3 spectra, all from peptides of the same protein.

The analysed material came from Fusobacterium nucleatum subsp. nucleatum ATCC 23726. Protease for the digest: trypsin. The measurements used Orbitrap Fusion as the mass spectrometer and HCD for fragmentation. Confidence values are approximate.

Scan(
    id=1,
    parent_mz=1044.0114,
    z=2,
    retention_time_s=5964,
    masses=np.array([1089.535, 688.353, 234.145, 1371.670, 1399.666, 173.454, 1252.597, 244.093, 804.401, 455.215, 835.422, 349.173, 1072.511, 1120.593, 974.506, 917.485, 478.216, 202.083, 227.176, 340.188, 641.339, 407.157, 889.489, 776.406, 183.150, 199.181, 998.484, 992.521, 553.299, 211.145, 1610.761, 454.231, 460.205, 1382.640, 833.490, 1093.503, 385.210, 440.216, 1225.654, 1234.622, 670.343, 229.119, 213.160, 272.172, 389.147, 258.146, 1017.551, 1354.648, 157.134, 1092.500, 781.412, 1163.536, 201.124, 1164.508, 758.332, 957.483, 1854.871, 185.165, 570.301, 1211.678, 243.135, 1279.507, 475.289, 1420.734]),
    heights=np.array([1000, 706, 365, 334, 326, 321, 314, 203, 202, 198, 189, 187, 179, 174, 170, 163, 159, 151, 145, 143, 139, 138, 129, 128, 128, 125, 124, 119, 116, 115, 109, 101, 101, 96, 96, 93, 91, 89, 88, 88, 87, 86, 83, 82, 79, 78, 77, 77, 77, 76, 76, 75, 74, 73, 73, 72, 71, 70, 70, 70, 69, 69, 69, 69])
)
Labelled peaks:
234.145	y2
349.173	y3
478.216	y4
688.353	y6
835.422	y7
998.484	y8
570.301	b6
641.339	b7
804.401	b8
917.485	b9
974.506	b10
1089.535	b11
1252.597	b12
1399.666	b13
460.205	y4-H2O
670.343	y6-H2O
957.483	b10-NH3
1072.511	b11-NH3
1382.640	b13-NH3
776.406	a8
889.489	a9
1371.670	a13
183.150	internal PL-CO
211.145	internal PL
243.135	internal LE
340.188	internal PLE
455.215	internal PLED
Sequences that fit:
1) RDGGAIAYLGN(deam)YFPLEDSK 0.99

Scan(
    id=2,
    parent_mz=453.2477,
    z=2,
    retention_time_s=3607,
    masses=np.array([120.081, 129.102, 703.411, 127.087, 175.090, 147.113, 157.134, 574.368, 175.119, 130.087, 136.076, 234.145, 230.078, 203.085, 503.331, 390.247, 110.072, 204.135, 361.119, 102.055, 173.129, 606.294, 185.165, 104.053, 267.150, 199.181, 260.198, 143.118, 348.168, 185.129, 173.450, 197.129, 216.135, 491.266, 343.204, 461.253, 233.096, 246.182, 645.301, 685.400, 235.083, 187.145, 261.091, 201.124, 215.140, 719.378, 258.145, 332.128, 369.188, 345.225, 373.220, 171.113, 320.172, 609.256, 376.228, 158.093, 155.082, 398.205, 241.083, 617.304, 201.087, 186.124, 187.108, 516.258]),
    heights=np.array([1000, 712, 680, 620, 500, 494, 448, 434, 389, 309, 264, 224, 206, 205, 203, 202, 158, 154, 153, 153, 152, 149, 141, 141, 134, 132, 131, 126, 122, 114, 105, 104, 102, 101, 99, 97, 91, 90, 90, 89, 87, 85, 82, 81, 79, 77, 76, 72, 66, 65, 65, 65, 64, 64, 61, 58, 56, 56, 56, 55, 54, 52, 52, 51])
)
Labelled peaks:
175.119	y1
390.247	y3
503.331	y4
574.368	y5
703.411	y6
203.085	b2
332.128	b3
158.093	y1-NH3
373.220	y3-NH3
685.400	y6-H2O
343.204	y6-H2O^2
175.090	a2
102.055	immonium E
104.053	immonium M
Sequences that fit:
1) AMEALSKR 0.99

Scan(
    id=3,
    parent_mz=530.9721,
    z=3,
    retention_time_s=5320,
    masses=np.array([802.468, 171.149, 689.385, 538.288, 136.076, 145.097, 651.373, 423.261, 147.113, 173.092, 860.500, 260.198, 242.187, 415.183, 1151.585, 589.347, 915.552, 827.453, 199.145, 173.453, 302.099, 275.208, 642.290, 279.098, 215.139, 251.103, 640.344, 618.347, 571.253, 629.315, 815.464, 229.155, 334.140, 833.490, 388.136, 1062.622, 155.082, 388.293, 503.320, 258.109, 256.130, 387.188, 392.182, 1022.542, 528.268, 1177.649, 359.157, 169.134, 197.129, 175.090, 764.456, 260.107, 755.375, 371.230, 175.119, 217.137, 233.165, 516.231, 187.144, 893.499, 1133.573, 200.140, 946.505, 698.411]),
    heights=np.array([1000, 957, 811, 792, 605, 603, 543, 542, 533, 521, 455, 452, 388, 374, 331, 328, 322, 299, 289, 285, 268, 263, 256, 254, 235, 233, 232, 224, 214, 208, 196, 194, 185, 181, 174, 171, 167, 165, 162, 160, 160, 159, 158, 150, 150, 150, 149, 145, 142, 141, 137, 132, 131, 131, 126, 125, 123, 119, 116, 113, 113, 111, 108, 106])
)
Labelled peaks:
147.113	y1
260.198	y2
423.261	y3
538.288	y4
651.373	y5
764.456	y6
893.499	y7
1022.542	y8
1151.585	y9
640.344	y10^2
199.145	b2
698.411	b6
827.453	b7
242.187	y2-H2O
1133.573	y9-H2O
171.149	a2
371.230	internal LKE
387.188	internal KEE
388.136	internal EEE
392.182	internal LN(deam)Y
516.231	internal KEEE
136.076	immonium Y
Sequences that fit:
1) VVLKEEEILN(deam)YLK 0.99

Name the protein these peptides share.
Small ribosomal subunit protein bS16 (rpsP, Q8RDV8).

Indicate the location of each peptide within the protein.
AMEALSKR (21-28), RDGGAIAYLGNYFPLEDSK (28-46), VVLKEEEILNYLK (47-59).

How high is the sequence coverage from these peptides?
Out of 87 residues, 39; that is 45%.